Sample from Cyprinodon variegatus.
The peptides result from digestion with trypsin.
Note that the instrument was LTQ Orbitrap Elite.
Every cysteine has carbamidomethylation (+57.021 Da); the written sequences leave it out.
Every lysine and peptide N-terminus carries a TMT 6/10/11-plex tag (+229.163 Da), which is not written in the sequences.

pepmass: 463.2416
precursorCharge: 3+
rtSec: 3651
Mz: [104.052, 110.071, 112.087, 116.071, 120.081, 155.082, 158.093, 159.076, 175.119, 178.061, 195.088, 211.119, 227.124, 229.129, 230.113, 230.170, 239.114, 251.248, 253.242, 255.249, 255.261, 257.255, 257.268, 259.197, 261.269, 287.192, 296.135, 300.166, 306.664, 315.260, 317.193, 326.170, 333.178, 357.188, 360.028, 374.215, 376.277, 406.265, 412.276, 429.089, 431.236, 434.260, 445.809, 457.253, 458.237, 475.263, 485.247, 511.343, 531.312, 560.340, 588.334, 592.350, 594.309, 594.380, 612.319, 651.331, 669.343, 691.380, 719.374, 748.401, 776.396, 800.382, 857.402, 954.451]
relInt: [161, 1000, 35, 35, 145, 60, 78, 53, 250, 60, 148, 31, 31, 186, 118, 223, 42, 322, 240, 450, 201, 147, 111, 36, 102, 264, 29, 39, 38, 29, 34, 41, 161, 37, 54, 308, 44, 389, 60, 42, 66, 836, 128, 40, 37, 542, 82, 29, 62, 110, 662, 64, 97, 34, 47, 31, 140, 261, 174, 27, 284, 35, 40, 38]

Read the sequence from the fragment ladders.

Charge 3+ and m/z 463.2416 put the neutral mass of the precursor at 1386.703 Da.

y series (read from the C-terminus; start 19.018, water plus a proton):
y1 175.119: +156.101 = R
y3 317.193: +142.074 = a mass that would fit A + A
y4 374.215: +57.022 = G
y5 475.263: +101.048 = T
y6 612.319: +137.056 = H
y7 669.343: +57.024 = G
y8 800.382: +131.039 = M
y9 857.402: +57.020 = G
y10 954.451: +97.049 = P
From the end of the y ladder to the whole peptide (MH+): 433.26 = maybe F + G, after taking off the terminal +229.16; order not shown

b series, N-terminal end first, starting from the mass of a proton (1.007):
b1 287.192: +286.185 = G with the terminal +229.16
b2 434.260: +147.068 = F
b3 531.312: +97.052 = P
b4 588.334: +57.022 = G
b5 719.374: +131.040 = M
b6 776.396: +57.022 = G

Putting the steps together: GFPGMGHTG[142.074 Da]R. This is not a full sequence.

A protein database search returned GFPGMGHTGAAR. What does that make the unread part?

142.074: AA, 142.074 by calculation
Calculated mass 1386.703 Da; observed 1386.703 Da.

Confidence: confident, 99%
Ions assigned: 104.052 immonium M, 110.071 immonium H, 112.087 immonium R-NH3, 120.081 immonium F, 155.082 int. PG, 158.093 y1-NH3, 159.076 int. TG, 175.119 y1, 195.088 int. GH, 211.119 int. HT-CO, 229.129 y2-NH3, 230.113 int. TGA, 230.170 cleaved tag, 239.114 int. HT, 259.197 a1, 287.192 b1, 296.135 int. GHT, 300.166 y3-NH3, 306.664 y6++, 317.193 y3, 326.170 y7-H2O++, 357.188 y4-NH3, 374.215 y4, 406.265 a2, 434.260 b2, 457.253 y5-H2O, 458.237 y5-NH3, 475.263 y5, 531.312 b3, 560.340 a4, 588.334 b4, 594.309 y6-H2O, 612.319 y6, 651.331 y7-H2O, 669.343 y7, 691.380 a5, 719.374 b5, 748.401 a6, 776.396 b6, 800.382 y8, 857.402 y9, 954.451 y10